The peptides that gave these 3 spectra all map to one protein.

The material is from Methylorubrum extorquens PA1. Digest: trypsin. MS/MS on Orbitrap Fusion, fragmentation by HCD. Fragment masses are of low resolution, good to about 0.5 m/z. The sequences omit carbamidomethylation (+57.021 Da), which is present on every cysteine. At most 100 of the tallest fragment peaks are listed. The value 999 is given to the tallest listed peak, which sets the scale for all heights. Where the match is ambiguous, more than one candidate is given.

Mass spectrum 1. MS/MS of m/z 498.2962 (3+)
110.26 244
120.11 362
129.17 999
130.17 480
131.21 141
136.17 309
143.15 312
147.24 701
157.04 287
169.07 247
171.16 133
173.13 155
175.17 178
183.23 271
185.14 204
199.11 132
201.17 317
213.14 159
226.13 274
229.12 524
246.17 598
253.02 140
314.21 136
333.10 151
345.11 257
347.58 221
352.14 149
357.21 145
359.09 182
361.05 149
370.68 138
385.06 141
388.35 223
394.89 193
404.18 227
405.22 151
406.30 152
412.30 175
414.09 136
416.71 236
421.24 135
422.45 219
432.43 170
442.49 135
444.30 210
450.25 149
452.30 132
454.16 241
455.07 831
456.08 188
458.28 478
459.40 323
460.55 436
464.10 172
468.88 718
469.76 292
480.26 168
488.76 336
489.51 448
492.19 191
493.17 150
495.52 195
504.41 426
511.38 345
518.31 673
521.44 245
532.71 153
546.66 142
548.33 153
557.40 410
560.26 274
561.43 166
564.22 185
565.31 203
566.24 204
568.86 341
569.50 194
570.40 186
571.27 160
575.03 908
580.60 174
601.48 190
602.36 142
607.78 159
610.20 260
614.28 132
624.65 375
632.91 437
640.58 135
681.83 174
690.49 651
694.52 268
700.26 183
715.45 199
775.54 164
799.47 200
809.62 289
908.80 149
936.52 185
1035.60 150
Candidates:
- LDKDLVDHVIVVK - 99%
Peak identities: 129.17 [y1-H2O] | 147.24 [y1] | 201.17 [a2] | 229.12 [b2] | 246.17 [y2] | 357.21 [b3] | 455.07 [y8(2+)] | 458.28 [y4] | 468.88 [b8(2+)] | 511.38 [y9(2+)] | 518.31 [b9(2+)] | 557.40 [y5] | 568.86 [y10(2+)] | 575.03 [b10(2+)] | 624.65 [b11(2+)] | 632.91 [y11(2+)] | 690.49 [y12(2+)] | 694.52 [y6] | 799.47 [b7] | 936.52 [b8] | 1035.60 [b9]

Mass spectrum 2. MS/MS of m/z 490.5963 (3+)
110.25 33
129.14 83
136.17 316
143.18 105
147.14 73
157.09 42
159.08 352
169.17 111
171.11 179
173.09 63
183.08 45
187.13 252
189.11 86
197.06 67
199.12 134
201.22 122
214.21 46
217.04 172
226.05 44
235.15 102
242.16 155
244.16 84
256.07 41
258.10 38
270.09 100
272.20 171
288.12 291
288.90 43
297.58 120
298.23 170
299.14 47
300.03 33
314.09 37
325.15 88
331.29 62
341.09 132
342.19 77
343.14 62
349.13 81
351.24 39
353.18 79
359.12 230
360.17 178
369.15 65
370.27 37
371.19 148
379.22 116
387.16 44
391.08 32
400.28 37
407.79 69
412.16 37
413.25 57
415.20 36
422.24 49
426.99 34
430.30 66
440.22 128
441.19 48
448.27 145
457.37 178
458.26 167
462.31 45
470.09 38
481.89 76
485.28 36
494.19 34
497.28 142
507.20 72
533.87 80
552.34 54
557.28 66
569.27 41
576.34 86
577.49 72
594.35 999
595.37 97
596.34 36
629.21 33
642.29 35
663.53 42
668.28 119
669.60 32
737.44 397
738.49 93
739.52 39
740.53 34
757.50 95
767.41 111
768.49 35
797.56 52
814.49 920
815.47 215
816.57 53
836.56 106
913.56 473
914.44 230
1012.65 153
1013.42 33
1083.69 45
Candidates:
- VSEAAVVGYPHNVK - 99%
Peak identities: 110.25 [imm H] | 129.14 [y1-H2O] | 136.17 [imm Y] | 147.14 [y1] | 159.08 [a2] | 169.17 [b2-H2O] | 187.13 [b2] | 272.20 [y7(3+)] | 288.12 [a3] | 379.22 [y6(2+)] | 387.16 [b4] | 407.79 [y7(2+)] | 440.22 [b5-H2O] | 441.19 [b5-H2O+i] | 457.37 [y8(2+)] | 497.28 [y4] | 557.28 [b6] | 576.34 [y5-H2O] | 594.35 [y5] | 595.37 [y5+i] | 757.50 [y6] | 814.49 [y7] | 815.47 [y7+i] | 913.56 [y8] | 914.44 [y8+i] | 1012.65 [y9] | 1083.69 [y10]

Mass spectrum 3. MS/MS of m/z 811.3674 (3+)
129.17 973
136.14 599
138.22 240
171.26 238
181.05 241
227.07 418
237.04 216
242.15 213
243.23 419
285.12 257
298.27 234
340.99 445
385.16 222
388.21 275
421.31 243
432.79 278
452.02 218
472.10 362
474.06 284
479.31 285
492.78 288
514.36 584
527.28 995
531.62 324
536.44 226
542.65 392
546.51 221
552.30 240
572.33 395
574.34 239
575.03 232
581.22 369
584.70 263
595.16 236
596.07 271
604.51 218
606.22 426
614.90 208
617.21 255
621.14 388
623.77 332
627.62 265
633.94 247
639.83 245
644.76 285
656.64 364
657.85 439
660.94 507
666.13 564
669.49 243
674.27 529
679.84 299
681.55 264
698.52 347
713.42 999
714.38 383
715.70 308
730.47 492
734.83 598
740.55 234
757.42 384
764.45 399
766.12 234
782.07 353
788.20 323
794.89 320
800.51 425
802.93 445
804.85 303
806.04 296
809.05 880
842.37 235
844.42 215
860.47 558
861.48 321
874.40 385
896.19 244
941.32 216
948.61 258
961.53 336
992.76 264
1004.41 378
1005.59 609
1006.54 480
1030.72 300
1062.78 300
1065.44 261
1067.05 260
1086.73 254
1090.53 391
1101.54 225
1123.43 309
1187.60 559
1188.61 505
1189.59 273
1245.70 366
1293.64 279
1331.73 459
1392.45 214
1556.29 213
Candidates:
- YKEMYEASVSGPETFWGEHGK - 99%
Peak identities: 129.17 [y1-H2O] | 136.14 [imm Y] | 171.26 [y3(2+)] | 421.31 [b3] | 527.28 [y5] | 552.30 [b4] | 595.16 [b10(2+)] | 623.77 [b11(2+)] | 713.42 [y6] | 714.38 [y6+i] | 757.42 [y20(3+)] | 794.89 [y15(2+)] | 842.37 [y7-H2O] | 844.42 [b6] | 860.47 [y7] | 861.48 [y7+i] | 941.32 [y17(2+)] | 961.53 [y8] | 1090.53 [y9] | 1101.54 [b9] | 1187.60 [y10] | 1245.70 [b11] | 1331.73 [y12]

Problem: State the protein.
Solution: Acetyl-coenzyme A synthetase (acsA, A9W5V0).

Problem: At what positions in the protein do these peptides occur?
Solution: YKEMYEASVSGPETFWGEHGK (23-43), LDKDLVDHVIVVK (208-220), VSEAAVVGYPHNVK (541-554).

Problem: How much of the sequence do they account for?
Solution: That is 48 of 649 residues, so 7%.